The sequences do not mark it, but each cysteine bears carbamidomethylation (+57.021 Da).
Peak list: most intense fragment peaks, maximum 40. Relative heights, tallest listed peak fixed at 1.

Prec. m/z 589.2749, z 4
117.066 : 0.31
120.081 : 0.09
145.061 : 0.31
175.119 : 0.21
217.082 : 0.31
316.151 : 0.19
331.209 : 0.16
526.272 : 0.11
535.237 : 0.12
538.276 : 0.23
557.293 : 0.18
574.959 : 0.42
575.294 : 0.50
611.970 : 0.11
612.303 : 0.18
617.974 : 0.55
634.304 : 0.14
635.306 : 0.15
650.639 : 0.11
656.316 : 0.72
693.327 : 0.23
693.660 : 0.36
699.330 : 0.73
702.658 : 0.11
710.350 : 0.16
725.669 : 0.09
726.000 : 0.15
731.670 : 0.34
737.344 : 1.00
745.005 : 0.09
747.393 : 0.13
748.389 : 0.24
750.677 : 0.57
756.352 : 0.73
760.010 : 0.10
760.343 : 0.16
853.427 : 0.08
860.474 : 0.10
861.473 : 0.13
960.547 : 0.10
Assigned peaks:
* 175.119 = y_1 +R
* 331.209 = y_3 +GV
* 538.276 = y_9²⁺
* 710.350 = y_12²⁺ +NMV
* 574.959 = y_14³⁺ +FR
* 617.974 = y_15³⁺ +E
* 656.316 = y_16³⁺ +D
* 699.330 = y_17³⁺ +E
* 737.344 = y_18³⁺ +N
* 756.352 = y_19³⁺ +G
* 145.061 = b_2 +SG
* 853.427 = y_14-NH3²⁺
* 117.066 = a_2
* 120.081 = immonium F
* 575.294 = y_14³⁺ 13C
Leading candidate: SGNEDEFRNMVTRCNNVGVR
Estimated confidence: 0.99
Not ruled out: n/a
Molecular formula: C93H152N34O34S2
Bonds covered: 10 of 19
Observed mass: 2353.070 Da
Residues whose order the peaks leave open: F7-R8, N9-V11, T12-V17, G18-V19

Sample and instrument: Source species: Homo sapiens. Sample details: material: stimulated saliva; extract: LysC and trypsin digest; method: nano-LC C18 reversed phase, Q Exactive HF, top12 DDA HCD. The digestion used trypsin. Peptides were fragmented with HCD.